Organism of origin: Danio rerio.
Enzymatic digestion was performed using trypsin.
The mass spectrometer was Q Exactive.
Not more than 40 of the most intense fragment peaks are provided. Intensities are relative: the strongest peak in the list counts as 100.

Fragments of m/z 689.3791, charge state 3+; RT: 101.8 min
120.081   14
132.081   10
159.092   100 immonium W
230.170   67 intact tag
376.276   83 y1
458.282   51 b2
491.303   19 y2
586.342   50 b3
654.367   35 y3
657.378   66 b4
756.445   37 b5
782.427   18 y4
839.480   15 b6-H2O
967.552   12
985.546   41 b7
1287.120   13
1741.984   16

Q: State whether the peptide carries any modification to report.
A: Yes; a TMT 6/10/11-plex tag on the N-terminus and a TMT 6/10/11-plex tag on K13.

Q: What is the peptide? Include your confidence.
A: (+229.16)-LDQAVTQWLQYDK(+229.16)
Certainty: 0.99
Could also be: none

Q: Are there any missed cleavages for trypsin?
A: Missed cleavages: none.

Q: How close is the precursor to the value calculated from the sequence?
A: The error is -4.6 ppm, given a calculated m/z of 689.3823.

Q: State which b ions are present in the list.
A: b2, b3, b4, b5 and b7.